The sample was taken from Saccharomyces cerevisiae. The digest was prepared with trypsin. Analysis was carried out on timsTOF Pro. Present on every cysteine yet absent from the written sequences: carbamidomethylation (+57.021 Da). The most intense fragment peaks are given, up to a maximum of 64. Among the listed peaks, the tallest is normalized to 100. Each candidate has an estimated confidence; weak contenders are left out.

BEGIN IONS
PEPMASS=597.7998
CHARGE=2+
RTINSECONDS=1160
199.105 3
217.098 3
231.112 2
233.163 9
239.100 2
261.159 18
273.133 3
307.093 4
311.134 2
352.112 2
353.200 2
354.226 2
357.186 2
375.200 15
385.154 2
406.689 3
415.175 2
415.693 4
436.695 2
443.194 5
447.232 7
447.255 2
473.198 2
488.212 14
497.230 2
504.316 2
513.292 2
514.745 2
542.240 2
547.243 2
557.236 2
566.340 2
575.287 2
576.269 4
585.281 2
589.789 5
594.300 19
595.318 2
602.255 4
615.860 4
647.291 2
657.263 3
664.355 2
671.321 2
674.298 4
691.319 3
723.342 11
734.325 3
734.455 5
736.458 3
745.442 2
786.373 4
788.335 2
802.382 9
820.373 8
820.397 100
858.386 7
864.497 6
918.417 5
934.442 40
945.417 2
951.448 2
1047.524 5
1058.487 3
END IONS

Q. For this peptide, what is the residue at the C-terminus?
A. The residue is lysine (K).

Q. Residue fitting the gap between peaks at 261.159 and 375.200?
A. Here the gap is 114.041, a match for asparagine (N) with its residue mass of 114.043.

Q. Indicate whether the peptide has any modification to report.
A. Negative.

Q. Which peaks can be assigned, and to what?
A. y3 = 447.232; y4 = 594.300; y5 = 723.342; y6 = 820.397; y7 = 934.442; y8 = 1047.524; b2 = 261.159; b3 = 375.200; y6-H2O = 802.382; b3-H2O = 357.186; a2 = 233.163; internal-NPEF = 488.212

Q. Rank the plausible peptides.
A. FLNPEFNWK - almost certain

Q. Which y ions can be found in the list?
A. y3, y4, y5, y6, y7 and y8.

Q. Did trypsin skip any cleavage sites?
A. It has none.

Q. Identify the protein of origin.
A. Sorting nexin-41 (SNX41, Q04053), residues 228 to 236.